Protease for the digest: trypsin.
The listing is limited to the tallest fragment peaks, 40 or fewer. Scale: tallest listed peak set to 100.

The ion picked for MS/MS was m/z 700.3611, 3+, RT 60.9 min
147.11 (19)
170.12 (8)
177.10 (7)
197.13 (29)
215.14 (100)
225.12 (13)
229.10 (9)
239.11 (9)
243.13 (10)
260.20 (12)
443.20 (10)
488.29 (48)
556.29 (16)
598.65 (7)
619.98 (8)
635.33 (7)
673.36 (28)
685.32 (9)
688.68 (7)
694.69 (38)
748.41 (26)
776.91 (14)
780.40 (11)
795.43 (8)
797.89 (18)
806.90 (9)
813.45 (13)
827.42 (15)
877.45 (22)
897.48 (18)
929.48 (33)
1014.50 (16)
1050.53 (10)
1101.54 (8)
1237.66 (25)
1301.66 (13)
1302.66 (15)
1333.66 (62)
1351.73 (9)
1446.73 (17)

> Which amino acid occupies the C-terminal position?
K, lysine.

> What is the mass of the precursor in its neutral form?
2098.061 Da, calculated as (m/z − 1.00728) × 3.

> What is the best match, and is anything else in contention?
EIGFTHISLSHELM[Oxidation]PMIK - 98%

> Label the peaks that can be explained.
147.11,y1 +K
260.20,y2 +I
488.29,y4 +PM
635.33,y5 +M[Oxidation]
748.41,y6 +L
877.45,y7 +E
1014.50,y8 +H
1101.54,y9 +S
1301.66,y11 +SL
243.13,b2 +EI
685.32,b6
813.45,y7-CH4SO
1237.66,y11-CH4SO
225.12,b2-H2O
780.40,b7-H2O
1333.66,b12-H2O
1446.73,b13-H2O
215.14,a2
694.69,precursor-NH3(3+)
229.10,int. PM
239.11,int. TH
443.20,int. GFTH
1302.66,y11+i

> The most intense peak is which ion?
The ion a2 gives the peak at m/z 215.14; it corresponds to the first 2 residues (EI), charge 1+, minus CO.